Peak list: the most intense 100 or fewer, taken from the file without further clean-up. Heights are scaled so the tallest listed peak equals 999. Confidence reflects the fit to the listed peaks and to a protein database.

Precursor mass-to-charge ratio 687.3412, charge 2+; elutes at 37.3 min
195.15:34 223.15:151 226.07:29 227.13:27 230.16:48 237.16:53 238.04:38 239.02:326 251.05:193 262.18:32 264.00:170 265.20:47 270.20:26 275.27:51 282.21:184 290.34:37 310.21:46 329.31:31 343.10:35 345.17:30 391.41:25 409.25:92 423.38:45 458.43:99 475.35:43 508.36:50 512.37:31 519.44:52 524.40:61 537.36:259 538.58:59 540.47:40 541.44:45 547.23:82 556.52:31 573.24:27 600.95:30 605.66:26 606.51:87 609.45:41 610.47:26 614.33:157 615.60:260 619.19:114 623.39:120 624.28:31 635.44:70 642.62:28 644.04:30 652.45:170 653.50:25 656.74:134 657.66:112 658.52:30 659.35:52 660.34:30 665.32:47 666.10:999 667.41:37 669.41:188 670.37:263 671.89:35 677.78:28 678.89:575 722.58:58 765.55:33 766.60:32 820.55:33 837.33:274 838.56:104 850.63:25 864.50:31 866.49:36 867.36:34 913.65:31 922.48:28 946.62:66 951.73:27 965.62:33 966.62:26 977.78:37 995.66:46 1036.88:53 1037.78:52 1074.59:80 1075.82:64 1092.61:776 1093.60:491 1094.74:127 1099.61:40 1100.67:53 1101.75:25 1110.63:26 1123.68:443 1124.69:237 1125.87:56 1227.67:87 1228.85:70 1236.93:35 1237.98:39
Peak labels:
- y(2), 262.18
- b(2), 282.21
- y(3), 409.25
- b(4), 508.36
- y(4), 537.36
- y(10)-H2O^2, 606.51
- b(5), 609.45
- b(10)^2, 614.33
- y(10)^2, 615.60
- y(5)-NH3, 635.44
- y(5), 652.45
- y(5) isotope, 653.50
- y(6), 765.55
- b(7), 837.33
- y(7), 866.49
- b(8), 965.62
- y(9)-H2O, 1074.59
- y(9), 1092.61
- y(9) isotope, 1093.60
- b(10), 1227.67
- b(10) isotope, 1228.85
Best match: [+43.0058]-THPETLDKFDK
Match probability: 80%
Lower-ranked matches: none of these, 20%
Neutral mass: 1372.668 Da

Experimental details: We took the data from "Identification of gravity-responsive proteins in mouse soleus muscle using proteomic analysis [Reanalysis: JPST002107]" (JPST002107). Species: Mus musculus. Sample conditions: strain: C57BL/6J; material: soleus muscle; treatment: spaceflight. Protease: trypsin. Mass spectrometer used: LTQ Orbitrap Elite. The fragment scans are low resolution (about ±0.5 m/z).